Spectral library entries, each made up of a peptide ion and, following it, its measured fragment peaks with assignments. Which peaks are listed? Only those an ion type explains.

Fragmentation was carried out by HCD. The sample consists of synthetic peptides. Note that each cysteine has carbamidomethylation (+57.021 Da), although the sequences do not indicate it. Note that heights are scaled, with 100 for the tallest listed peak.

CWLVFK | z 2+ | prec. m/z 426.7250
506.3334,19 [y4+]
460.2027,21 [b3+]
442.1932,7 [b3-H2O+]
399.2375,6 [WLV internal]
393.2506,15 [y3+]
347.1163,36 [b2+]
329.1052,6 [b2-H2O+]
319.1214,66 [a2+]
300.1698,14 [WL internal]
294.1803,73 [y2+]
276.1709,8 [y2-H2O+]
272.1740,12 [WL-CO internal]
213.1588,16 [LV internal]
185.1639,18 [LV-CO internal]
159.0910,16 [immonium W]
147.1128,79 [y1+]
133.0429,26 [a1+]
130.0862,51 [y1-NH3+]
129.1023,100 [y1-H2O+]
120.0807,64 [immonium F]
Confidence in the match: 85%

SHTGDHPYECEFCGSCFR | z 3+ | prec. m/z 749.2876
1351.4944,9 [y10+]
1222.4521,10 [y9+]
1063.4069,6 [y8+ iso1]
1062.4111,6 [y8+]
1011.3804,66 [y16++]
960.8598,18 [y15++]
933.3771,22 [y7+]
810.7968,9 [b13++]
806.3011,48 [y12++]
786.3044,27 [y6+]
743.2811,100 [parent-H2O+++]
730.7826,30 [b12++]
657.2385,35 [b11++]
648.2421,10 [b11-H2O++]
635.2530,26 [b6+]
626.2705,29 [y5+]
617.2455,9 [b6-H2O+]
607.2607,8 [a6+]
592.7229,11 [b10++]
569.2435,8 [y4+]
512.7079,14 [b9++]
482.2166,6 [y3+]
448.1895,7 [b8++]
326.1447,8 [b3+]
322.1860,6 [y2+]
225.0980,44 [b2+]
Confidence in the match: 99%

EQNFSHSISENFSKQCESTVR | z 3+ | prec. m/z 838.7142
1571.7109,7 [y13+]
1129.0081,17 [y19++]
1120.5116,8 [y19-NH3++]
1094.5143,15 [y9+]
1072.4908,14 [y18++ iso1]
1071.9976,8 [y18++]
1030.4578,7 [b9+]
1007.4898,12 [y8+]
998.4567,28 [y17++]
954.9384,23 [y16++]
946.4402,11 [y16-NH3++]
886.4155,21 [y15++]
879.3972,40 [y7+]
842.8949,8 [y14++]
832.7086,100 [parent-H2O+++]
795.7013,9 [y20+++]
786.3618,15 [y13++]
751.3423,31 [y6+]
678.3245,11 [y11++]
621.3005,8 [y10++]
504.2530,9 [y8++]
462.2686,13 [y4+]
372.1516,7 [b3+]
354.1393,10 [b3-H2O+]
258.1083,13 [b2+]
240.0962,13 [b2-H2O+]
216.1343,7 [SK internal]
175.1186,20 [y1+]
120.0803,9 [immonium F]
Confidence in the match: 99%